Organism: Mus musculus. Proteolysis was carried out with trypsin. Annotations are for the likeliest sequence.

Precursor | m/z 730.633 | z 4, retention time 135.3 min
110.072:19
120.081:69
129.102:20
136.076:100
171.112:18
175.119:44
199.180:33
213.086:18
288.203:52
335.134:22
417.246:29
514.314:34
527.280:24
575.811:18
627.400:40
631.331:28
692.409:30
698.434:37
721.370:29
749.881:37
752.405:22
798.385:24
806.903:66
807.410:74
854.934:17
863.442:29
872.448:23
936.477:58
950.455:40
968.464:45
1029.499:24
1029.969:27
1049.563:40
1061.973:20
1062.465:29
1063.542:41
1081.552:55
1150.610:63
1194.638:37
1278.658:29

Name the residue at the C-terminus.
The residue is arginine (R).

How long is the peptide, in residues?
It contains 25 residues.

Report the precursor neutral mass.
The m/z less the proton mass (1.00728), all multiplied by 4, is 2918.503 Da.

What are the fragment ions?
y1 at 175.12 | y2 at 288.20 | y3 at 417.25 | y5 at 692.41 | y7 at 936.48 | y8 at 1049.56 | y9 at 1150.61 | y9^2 at 575.81 | y10 at 1278.66 | y11^2 at 721.37 | y12^2 at 749.88 | y13^2 at 806.90 | y14^2 at 863.44 | b2 at 171.11 | b9 at 968.46 | b10 at 1081.55 | b11 at 1194.64 | y10-NH3^2 at 631.33 | y13-NH3^2 at 798.39 | y14-NH3^2 at 854.93 | b9-H2O at 950.46 | b10-H2O at 1063.54 | int. NGY at 335.13 | immonium H at 110.07 | immonium F at 120.08 | immonium Y at 136.08 | y13^2 isotope at 807.41

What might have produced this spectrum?
IGLEEHTSTLLLNGYQTLEDFKELR
Probability correct: 99%

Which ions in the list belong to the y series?
y1, y2, y3, y5, y7, y8, y9, y10, y11, y12, y13 and y14.

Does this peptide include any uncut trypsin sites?
The count is 1, after K22.